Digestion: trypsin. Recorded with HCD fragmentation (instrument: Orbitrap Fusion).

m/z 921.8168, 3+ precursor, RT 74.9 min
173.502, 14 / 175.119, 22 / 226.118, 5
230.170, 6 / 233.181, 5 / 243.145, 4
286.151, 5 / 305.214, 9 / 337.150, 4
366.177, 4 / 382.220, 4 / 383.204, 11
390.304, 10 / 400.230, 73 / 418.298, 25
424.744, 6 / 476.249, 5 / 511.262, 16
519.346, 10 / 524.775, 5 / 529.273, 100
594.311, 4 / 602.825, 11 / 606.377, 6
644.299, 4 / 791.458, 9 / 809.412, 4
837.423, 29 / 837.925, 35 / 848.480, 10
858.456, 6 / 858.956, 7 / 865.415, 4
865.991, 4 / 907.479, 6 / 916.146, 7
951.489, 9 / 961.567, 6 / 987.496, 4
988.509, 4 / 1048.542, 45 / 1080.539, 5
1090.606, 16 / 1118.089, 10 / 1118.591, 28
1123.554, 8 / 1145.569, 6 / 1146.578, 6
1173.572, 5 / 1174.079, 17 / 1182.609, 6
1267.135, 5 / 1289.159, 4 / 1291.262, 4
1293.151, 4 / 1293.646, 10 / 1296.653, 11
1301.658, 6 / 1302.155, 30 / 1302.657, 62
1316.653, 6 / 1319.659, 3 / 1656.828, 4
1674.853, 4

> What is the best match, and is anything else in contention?
[TMTpro]-LTSGQGLEGPWERPPPLDEPQR - secure

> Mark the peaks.
529.27 (y4), 400.23 (y3), 1048.54 (y9), 837.93 (y14(2+)+i), 837.42 (y14(2+)), 418.30 (b1), 175.12 (y1), 511.26 (y4-H2O), 1090.61 (b8), 383.20 (y3-NH3), 602.83 (y10(2+)), 390.30 (a1), 519.35 (b2), 848.48 (b6), 1118.09 (b18(2+)), 305.21 (intact tag), 951.49 (y8), 791.46 (b5), 858.96 (b13(2+)+i), 916.15 (precursor-NH3(3+)), 1182.61 (b19(2+)), 858.46 (b13(2+)), 1316.65 (y11-NH3), 961.57 (b7), 606.38 (b3), 524.78 (y9(2+)), 226.12 (PQ internal), 1173.57 (y21(2+)), 286.15 (y2-NH3), 476.25 (y8(2+)), 382.22 (y3-H2O), 594.31 (y10-NH3(2+)), 644.30 (y5)

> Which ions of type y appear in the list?
y1, y3, y4, y5, y8, y9, y10, y14 and y21.

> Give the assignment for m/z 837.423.
m/z 837.423 = y14(2+); the last 14 residues (GPWERPPPLDEPQR), charge 2+.

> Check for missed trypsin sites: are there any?
None present.